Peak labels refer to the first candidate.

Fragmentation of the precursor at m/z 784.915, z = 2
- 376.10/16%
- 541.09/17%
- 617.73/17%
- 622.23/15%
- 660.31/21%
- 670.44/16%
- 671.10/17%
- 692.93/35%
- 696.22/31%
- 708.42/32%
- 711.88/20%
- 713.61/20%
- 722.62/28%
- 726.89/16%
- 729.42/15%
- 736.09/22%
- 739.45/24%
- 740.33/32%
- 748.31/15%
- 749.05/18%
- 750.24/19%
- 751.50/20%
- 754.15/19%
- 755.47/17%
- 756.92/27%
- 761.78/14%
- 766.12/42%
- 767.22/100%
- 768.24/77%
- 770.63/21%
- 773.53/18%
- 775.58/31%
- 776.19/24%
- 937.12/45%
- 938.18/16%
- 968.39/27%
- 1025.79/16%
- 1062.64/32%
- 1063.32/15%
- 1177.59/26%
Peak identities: 692.93 (y12(2+)), 696.22 (b6), 711.88 (b13(2+)), 755.47 (y7-NH3), 775.58 (prec-H2O(2+))
Call: LAHMKDTLGQAQQK - 60%; none of these - 40%
Observed mass: 1567.815 Da

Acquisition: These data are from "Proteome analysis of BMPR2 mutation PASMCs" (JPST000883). Taxon: Mus musculus. Sample details: material: pulmonary artery smooth muscle cells; treatment: hypoxia. The sample was digested using trypsin. Instrument of acquisition: Orbitrap Fusion ETD. The fragment scans are low resolution (about ±0.5 m/z).